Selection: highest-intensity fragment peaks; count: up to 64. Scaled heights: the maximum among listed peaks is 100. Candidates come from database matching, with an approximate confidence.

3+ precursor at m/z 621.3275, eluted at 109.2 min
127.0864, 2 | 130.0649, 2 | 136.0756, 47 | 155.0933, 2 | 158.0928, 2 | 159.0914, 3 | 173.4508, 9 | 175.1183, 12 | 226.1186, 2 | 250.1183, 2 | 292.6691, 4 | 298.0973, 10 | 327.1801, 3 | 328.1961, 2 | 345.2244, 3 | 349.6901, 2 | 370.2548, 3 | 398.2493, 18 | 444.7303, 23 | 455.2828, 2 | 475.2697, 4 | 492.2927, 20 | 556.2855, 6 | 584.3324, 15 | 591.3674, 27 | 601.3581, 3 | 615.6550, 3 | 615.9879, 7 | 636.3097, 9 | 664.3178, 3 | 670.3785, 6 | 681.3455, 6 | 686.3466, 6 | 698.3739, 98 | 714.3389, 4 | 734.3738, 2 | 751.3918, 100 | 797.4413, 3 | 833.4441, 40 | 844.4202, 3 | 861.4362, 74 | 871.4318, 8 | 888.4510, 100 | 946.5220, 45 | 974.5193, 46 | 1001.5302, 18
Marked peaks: y(1) = 175.12, y(3) = 345.22, y(4) = 492.29, y(5) = 591.37, y(6) = 751.39, y(7) = 888.45, y(7)²⁺ = 444.73, y(8) = 1001.53, b(3) = 398.25, b(4) = 584.33, b(4)²⁺ = 292.67, b(5) = 698.37, b(5)²⁺ = 349.69, b(6) = 861.44, b(7) = 974.52, b(9)²⁺ = 636.31, y(1)-NH3 = 158.09, y(3)-NH3 = 328.20, y(4)-NH3 = 475.27, y(7)-NH3 = 871.43, b(5)-NH3 = 681.35, a(3) = 370.25, a(5) = 670.38, a(6) = 833.44, a(7) = 946.52, precursor-NH3³⁺ = 615.66, int(HC[Carbamidomethyl]) = 298.10, immonium Y = 136.08, immonium W = 159.09
Call: [Carbamidomethyl]-RAIWNYIHC[Carbamidomethyl]VFGIR (confidence 65%)
Observed mass: 1860.961 Da

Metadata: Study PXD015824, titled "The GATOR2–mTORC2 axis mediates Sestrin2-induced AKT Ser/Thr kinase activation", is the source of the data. Species sampled: Homo sapiens. The study asks how Sestrin2 activates AKT in liver cells and whether it acts through GATOR2 and mTORC2. HepG2 cells were transduced with adenovirus expressing GFP (control) or Flag-Sestrin2, and Flag immunoprecipitates were analysed by LC-MS/MS to identify Sestrin2 interaction partners. The protein sample was treated with trypsin for digestion. The fragmentation method was HCD, and the measurements were made on Orbitrap Fusion.